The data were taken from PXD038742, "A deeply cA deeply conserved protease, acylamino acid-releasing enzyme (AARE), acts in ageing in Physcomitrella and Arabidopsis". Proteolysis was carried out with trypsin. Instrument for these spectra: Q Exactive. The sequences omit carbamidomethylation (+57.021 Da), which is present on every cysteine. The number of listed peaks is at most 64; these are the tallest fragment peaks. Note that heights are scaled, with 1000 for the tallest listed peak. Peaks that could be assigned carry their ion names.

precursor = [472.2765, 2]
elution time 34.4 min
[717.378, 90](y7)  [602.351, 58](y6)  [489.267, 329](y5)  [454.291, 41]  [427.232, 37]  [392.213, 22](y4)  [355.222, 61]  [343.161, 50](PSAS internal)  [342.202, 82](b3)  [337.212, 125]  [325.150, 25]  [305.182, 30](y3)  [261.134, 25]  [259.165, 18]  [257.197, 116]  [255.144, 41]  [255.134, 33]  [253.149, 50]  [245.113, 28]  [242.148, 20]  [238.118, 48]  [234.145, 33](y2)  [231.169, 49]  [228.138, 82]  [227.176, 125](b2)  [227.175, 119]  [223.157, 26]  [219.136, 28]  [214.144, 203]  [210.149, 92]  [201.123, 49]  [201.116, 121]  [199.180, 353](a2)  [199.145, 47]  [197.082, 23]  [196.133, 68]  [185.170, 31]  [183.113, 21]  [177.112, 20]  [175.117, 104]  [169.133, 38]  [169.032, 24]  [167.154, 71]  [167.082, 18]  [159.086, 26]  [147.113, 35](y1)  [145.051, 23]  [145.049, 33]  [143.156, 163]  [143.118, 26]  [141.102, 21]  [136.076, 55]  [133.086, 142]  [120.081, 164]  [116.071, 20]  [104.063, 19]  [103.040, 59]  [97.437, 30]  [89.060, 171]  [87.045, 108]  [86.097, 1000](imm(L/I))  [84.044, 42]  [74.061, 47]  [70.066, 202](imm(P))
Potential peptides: {"LLDIPSASK": "99%"}
Modified residues: none; Monoisotopic mass: 942.5386 Da; Precursor mass error: -0.2 ppm; Matched intensity: 44%; Backbone bonds with an ion: 7 of 8; Protein match: Gamma-tubulin complex component (LOC112288988, A0A2K1JW52); Location: 579-587; Observed mass: 942.538 Da